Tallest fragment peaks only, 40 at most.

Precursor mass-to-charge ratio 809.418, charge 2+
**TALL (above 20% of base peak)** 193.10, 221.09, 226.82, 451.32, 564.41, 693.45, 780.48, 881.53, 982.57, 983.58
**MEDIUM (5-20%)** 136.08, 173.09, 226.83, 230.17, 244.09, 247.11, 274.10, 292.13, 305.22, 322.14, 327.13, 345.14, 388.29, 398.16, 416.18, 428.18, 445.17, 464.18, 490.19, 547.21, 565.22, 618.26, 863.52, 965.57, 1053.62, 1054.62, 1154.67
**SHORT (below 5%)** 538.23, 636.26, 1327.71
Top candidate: GYAGDTATTSEIK[TMTpro]
P(correct): 99%
Competing matches: none found
Formula: C63[13C]7H113N15[15N]2O26; Calculated mass: 1616.8218 Da; Share of listed intensity explained: 83%; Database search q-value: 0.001; Observed mass: 1616.821 Da; Stretches of unproven order: G1-Y2, G4-D5
Peak identities: 451.32 (y1), 780.48 (y4), 564.41 (y2), 881.53 (y5), 983.58 (y6 isotope), 982.57 (y6), 693.45 (y3), 221.09 (b2), 193.10 (a2), 1054.62 (y7 isotope), 1053.62 (y7), 292.13 (b3), 136.08 (Imm-Y), 244.09 (internal AGD), 345.14 (internal AGDT), 274.10 (internal GDT), 547.21 (b6-H2O), 618.26 (b7-H2O), 863.52 (y5-H2O), 1154.67 (y8), 173.09 (internal TA), 565.22 (b6), 464.18 (b5), 305.22 (cleaved tag), 636.26 (b7)

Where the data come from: Proteolysis: trypsin. Mass spectrometer: Orbitrap Fusion Lumos.